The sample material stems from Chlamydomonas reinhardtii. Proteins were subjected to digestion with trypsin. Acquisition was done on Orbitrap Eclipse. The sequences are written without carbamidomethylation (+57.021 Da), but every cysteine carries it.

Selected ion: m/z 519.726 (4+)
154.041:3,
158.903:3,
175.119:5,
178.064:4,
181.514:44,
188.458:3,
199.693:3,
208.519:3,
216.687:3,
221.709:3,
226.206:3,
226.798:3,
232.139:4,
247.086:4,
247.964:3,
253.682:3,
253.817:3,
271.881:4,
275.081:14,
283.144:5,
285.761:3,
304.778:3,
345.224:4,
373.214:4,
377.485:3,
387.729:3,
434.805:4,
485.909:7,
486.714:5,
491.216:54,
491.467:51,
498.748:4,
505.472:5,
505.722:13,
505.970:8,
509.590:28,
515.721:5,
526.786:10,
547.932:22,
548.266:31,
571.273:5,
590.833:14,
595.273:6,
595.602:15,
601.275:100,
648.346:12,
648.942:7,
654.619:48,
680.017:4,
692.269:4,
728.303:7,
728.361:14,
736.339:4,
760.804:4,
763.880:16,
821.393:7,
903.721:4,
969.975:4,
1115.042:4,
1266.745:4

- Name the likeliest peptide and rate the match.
  1. GGCCDACDKYRGPSFGIR	99%

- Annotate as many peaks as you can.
  601.275 y_15³⁺, 491.216 y_16⁴⁺, 491.467 y_16⁴⁺ isotope, 654.619 y_16³⁺, 548.266 y_14³⁺ isotope, 509.590 y_13³⁺, 547.932 y_14³⁺, 763.880 y_13²⁺, 590.833 y_10²⁺, 728.361 y_12²⁺, 275.081 b_3, 648.346 y_11²⁺, 526.786 y_9²⁺, 485.909 y_12³⁺, 821.393 y_14²⁺, 175.119 y_1, 505.472 y_17⁴⁺, 247.086 a_3, 345.224 y_3